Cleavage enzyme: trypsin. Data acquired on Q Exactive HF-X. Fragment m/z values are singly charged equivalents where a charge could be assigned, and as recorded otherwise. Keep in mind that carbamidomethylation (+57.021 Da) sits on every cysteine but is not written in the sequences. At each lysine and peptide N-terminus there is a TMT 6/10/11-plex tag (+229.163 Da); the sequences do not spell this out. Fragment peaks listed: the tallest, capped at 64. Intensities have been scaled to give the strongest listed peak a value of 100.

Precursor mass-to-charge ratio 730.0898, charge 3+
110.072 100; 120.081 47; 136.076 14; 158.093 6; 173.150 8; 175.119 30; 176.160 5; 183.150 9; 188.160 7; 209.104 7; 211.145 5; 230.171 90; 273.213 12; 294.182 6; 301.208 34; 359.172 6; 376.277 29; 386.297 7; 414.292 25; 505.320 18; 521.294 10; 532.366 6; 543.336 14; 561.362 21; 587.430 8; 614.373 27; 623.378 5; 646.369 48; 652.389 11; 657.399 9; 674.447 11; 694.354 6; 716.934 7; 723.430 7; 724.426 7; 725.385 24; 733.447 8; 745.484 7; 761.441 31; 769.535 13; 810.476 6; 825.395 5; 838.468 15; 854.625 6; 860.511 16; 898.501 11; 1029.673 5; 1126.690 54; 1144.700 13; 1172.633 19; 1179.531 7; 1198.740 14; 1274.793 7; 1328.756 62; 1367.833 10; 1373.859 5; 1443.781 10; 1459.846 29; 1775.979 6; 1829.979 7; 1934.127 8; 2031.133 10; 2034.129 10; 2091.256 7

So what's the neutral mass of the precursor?
Result 2187.248 Da; calc: (m/z − 1.00728) × 3.

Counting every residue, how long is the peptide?
Residues: 16.

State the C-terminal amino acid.
The residue is arginine (R).

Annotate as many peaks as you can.
175.119 [y1 +R], 1328.756 [y10], 1443.781 [y11 +D], 301.208 [b1 +A], 414.292 [b2 +I], 561.362 [b3 +F], 674.447 [b4 +L], 745.484 [b5 +A], 860.511 [b6 +D], 1274.793 [b8 +GK], 1373.859 [b9 +V], 158.093 [y1-NH3], 273.213 [a1], 386.297 [a2], 120.081 [Imm-F], 230.171 [intact tag]

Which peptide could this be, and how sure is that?
AIFLADGKVFTTGFSR
How sure: firm

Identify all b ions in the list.
b1, b2, b3, b4, b5, b6, b8 and b9.

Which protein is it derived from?
Coronin-1B (CORO1B, Q9BR76), residues 226 to 241.